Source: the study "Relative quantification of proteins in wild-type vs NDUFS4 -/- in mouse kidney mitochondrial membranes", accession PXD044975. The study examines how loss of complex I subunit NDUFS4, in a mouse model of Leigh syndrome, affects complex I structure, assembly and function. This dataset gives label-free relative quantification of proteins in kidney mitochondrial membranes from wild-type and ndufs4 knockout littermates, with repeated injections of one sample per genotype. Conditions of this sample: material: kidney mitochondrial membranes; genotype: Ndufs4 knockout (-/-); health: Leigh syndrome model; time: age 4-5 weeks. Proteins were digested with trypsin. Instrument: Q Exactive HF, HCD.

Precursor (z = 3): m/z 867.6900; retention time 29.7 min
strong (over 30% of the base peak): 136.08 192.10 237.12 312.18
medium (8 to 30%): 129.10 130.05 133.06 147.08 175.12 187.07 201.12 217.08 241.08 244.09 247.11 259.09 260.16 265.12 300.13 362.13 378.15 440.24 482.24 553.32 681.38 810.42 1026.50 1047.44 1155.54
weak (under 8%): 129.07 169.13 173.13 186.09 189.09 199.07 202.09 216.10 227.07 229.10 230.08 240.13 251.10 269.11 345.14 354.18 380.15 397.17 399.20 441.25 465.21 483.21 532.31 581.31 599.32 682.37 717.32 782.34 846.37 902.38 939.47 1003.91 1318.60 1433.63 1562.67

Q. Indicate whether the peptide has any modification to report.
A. Modifications to report: none.

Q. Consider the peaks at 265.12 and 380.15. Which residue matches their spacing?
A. The separation is 115.03, consistent with aspartate (D) at residue mass 115.03.

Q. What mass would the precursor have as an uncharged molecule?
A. Taking the proton mass 1.00728 off the m/z and then multiplying by 3 gives 2600.048 Da.

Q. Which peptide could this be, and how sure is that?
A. YTDQSGEEEEDYESEEQLQHR
P(correct): 99%

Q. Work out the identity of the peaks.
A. 136.08 [Y immonium] | 237.12 [a2] | 312.18 [y2] | 1026.50 [y8] | 175.12 [y1] | 440.24 [y3] | 265.12 [b2] | 810.42 [y6] | 553.32 [y4] | 1155.54 [y9] | 244.09 [internal DQ] | 241.08 [internal EE-H2O] | 681.38 [y5] | 247.11 [b2-H2O] | 187.07 [internal GE] | 362.13 [b3-H2O] | 217.08 [internal TD] | 1047.44 [y17 2+] | 259.09 [internal EE] | 939.47 [y7] | 345.14 [internal TDQ] | 199.07 [internal TD-H2O] | 1433.63 [y11] | 1318.60 [y10] | 1003.91 [y16 2+] | 1562.67 [y12] | 380.15 [b3] | 717.32 [y11 2+] | 216.10 [internal QS] | 189.09 [internal TD-CO]